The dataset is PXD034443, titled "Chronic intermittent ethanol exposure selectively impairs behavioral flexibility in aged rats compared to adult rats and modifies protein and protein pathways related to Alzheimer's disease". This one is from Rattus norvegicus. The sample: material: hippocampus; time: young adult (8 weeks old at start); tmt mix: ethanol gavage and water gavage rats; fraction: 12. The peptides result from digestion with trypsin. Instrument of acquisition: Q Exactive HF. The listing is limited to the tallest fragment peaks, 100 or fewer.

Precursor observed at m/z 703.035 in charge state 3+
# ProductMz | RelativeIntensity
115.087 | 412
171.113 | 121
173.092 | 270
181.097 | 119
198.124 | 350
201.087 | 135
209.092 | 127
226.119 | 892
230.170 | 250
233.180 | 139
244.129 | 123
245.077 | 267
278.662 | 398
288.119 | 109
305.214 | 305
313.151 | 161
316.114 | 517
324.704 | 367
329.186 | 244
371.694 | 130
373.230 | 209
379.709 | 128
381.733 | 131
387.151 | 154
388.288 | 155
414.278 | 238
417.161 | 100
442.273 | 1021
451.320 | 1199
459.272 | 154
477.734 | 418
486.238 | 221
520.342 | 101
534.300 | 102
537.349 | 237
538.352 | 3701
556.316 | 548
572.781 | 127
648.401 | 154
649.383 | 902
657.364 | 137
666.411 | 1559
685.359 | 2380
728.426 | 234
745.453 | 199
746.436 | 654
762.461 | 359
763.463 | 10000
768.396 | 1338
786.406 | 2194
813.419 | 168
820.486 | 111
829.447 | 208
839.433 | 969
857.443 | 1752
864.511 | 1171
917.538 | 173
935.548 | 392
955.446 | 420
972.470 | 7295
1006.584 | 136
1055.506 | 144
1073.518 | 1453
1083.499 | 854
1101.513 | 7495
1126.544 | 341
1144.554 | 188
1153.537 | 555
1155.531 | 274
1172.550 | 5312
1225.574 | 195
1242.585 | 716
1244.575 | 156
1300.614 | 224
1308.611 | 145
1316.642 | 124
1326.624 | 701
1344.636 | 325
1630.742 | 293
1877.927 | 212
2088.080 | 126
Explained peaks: y1 +K(+304.21) at 451.320; y2 +S at 538.352; y3 +Q at 666.411; y4 +P at 763.463; y5 +T at 864.511; y6 +A at 935.548; y7 +A at 1006.584; b1 +(+304.21)-H at 442.273; b2 +N at 556.316; b2++ at 278.662; b3 +E at 685.359; b4 +T at 786.406; b5 +A at 857.443; b6 +D at 972.470; b7 +E at 1101.513; b8 +A at 1172.550; b10 +AT at 1344.636; y2-H2O at 520.342; y3-H2O at 648.401; y3-NH3 at 649.383; y3-H2O++ at 324.704; y4-H2O at 745.453; y4-NH3 at 746.436; y4-H2O++ at 373.230; y6-H2O at 917.538; y6-H2O++ at 459.272; b4-H2O at 768.396; b5-H2O at 839.433; b6-NH3 at 955.446; b6-H2O++ at 477.734; b7-H2O at 1083.499; b8-NH3 at 1155.531; b9-H2O at 1225.574; b10-H2O at 1326.624; a1 at 414.278; a3 at 657.364; a5 at 829.447; a7 at 1073.518; a8 at 1144.554; a10 at 1316.642; internal-TA at 173.092; internal-PQ-CO at 198.124; internal-EA at 201.087; internal-PQ at 226.119; internal-AAT at 244.129; internal-DE at 245.077; internal-TAD at 288.119; internal-PQS at 313.151; internal-ADE at 316.114; internal-ADEA at 387.151; internal-ETAD at 417.161; tag ion at 305.214
Best match: (+304.21)-HNETADEAATPQSK(+304.21) [almost certain, 99%]
Matched intensity: 90%
Bond coverage: 13 of 13
Protein match: Nucleolar and coiled-body phosphoprotein 1 (Nolc1, P41777)
Taxon: Rattus norvegicus